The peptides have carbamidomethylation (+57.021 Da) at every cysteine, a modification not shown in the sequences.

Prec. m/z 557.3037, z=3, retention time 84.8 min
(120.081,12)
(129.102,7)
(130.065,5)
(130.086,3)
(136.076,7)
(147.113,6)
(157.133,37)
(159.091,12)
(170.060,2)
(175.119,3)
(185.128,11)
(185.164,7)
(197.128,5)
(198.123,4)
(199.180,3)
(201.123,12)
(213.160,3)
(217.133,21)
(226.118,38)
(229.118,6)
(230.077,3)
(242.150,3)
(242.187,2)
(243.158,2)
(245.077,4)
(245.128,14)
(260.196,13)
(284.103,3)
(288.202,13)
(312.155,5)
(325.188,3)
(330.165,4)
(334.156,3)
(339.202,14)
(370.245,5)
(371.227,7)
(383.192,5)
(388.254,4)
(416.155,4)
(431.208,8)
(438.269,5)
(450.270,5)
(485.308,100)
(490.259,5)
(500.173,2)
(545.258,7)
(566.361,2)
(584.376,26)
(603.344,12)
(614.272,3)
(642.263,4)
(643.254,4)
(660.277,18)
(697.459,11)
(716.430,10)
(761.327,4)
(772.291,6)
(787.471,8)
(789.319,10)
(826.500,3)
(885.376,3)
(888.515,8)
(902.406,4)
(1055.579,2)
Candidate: ALPFWNDEIVPQIK [confident]
PTMs: none; Elemental formula: C80H120N18O21; Intensity explained: 73%; Bond coverage: 9 of 13; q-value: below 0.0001
Fragment annotation:
* 120.081 = immonium F
* 129.102 = y1-H2O
* 130.086 = y1-NH3
* 147.113 = y1
* 157.133 = a2
* 159.091 = immonium W
* 185.128 = b2
* 185.164 = int(IV-CO)
* 197.128 = int(VP)
* 198.123 = int(PQ-CO)
* 213.160 = int(IV)
* 217.133 = int(PF-CO)
* 226.118 = int(PQ)
* 230.077 = int(ND)
* 242.150 = int(QI)
* 242.187 = y2-H2O
* 243.158 = y4²⁺
* 245.077 = int(DE)
* 245.128 = int(PF)
* 260.196 = y2
* 325.188 = int(VPQ)
* 334.156 = int(FW)
* 339.202 = int(PQI)
* 370.245 = y3-H2O
* 371.227 = y3-NH3
* 388.254 = y3
* 416.155 = int(WND)
* 431.208 = int(PFW)
* 438.269 = int(IVPQ)
* 485.308 = y4
* 584.376 = y5
* 660.277 = int(PFWND)
* 697.459 = y6
* 789.319 = int(PFWNDE)
* 826.500 = y7
* 1055.579 = y9

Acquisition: The sample material stems from Ovis aries. Experimental condition: strain: hair sheep. Proteolysis was carried out with trypsin. Mass spectrometer: Q Exactive Plus.